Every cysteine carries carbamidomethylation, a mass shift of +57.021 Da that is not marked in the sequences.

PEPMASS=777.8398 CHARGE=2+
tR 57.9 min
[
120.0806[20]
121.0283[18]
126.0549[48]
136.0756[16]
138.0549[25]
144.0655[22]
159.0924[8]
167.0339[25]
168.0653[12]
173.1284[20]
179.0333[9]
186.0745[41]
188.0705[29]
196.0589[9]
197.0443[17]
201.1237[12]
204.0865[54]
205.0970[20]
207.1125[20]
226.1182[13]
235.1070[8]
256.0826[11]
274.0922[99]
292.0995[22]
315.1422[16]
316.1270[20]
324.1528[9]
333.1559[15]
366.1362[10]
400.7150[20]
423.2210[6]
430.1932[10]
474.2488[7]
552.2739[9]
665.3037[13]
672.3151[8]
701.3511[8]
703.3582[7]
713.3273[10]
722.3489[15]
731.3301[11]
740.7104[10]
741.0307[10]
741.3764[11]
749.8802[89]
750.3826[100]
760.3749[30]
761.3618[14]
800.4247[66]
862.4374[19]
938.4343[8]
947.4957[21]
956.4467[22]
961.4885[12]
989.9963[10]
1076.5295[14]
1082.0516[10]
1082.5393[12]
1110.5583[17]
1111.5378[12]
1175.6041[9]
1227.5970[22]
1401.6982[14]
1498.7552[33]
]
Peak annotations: 205.10 [y_1], 333.16 [y_2], 201.12 [b_2], 430.19 [b_4], 672.32 [b_6], 316.13 [y_2-NH3], 173.13 [a_2], 136.08 [imm. Y], 159.09 [imm. W]
ID: TVNDLEDSYGQQW
Confidence: 90%
Modified residues: none | Theoretical neutral mass: 1553.6634 Da | Error: +1.0 ppm | Intensity explained: 10% | Cleavages seen: 5 of 12 | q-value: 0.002 | Protein: Sodium/potassium-transporting ATPase subunit alpha-3 (Atp1a3, P06687) | Protein positions: 884-896 | Observed mass: 1553.665 Da

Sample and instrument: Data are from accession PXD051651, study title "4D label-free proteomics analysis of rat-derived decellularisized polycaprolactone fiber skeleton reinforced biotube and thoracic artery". The sample comes from Rattus norvegicus. Experimental condition: material: decellularized polycaprolactone fiber reinforced biotube. Proteins were digested with trypsin. The instrument in this experiment was Orbitrap Fusion; ions were fragmented by HCD.